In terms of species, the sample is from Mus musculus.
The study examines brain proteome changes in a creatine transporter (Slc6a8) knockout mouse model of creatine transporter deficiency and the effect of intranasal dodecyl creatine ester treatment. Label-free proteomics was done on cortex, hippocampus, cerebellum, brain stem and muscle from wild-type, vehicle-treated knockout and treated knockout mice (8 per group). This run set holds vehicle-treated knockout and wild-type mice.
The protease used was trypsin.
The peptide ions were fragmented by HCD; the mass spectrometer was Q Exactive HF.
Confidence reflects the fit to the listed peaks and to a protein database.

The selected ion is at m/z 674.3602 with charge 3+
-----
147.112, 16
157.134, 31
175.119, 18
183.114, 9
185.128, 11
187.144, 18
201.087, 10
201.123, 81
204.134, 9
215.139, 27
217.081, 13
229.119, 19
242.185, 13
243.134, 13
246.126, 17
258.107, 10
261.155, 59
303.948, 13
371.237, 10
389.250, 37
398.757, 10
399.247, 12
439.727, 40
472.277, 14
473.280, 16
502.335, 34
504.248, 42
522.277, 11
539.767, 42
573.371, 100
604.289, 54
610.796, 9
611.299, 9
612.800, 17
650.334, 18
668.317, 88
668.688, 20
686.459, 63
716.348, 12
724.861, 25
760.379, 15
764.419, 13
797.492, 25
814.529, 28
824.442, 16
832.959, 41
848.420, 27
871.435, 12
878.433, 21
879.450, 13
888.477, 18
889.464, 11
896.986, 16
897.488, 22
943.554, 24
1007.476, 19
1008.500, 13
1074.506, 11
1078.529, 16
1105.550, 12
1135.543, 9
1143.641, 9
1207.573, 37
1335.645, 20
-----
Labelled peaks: 147.112 = y1 +K, 204.134 = y2 +G, 261.155 = y3 +G, 389.250 = y4 +K, 502.335 = y5 +L, 573.371 = y6 +A, 686.459 = y7 +L, 943.554 = y9 +EQ, 472.277 = y9++, 1143.641 = y11 +EA, 764.419 = y14++ +RLD, 832.959 = y15++ +H, 896.986 = y16++ +Q, 229.119 = b2 +DL, 650.334 = b5 +QHR, 878.433 = b7 +LD, 439.727 = b7++, 1007.476 = b8 +E, 504.248 = b8++, 1078.529 = b9 +A, 539.767 = b9++, 1207.573 = b10 +E, 604.289 = b10++, 1335.645 = b11 +Q, 668.317 = b11++, 724.861 = b12++ +L, 760.379 = b13++ +A, 371.237 = y4-H2O, 797.492 = y8-NH3, 399.247 = y8-NH3++, 824.442 = y15-NH3++, 888.477 = y16-NH3++, 716.348 = b12-NH3++, 201.123 = a2, 668.688 = parent-NH3+++, 157.134 = internal LA-CO, 185.128 = internal LA, 201.087 = internal EA, 242.185 = internal LK, 258.107 = internal EQ, 522.277 = internal HRLD, 897.488 = y16++ M+1
Peptide: DLQHRLDEAEQLALKGGK, uncertain; or DLQHRLDEAEQIALKGGK, uncertain
Leucine and isoleucine cannot be told apart here.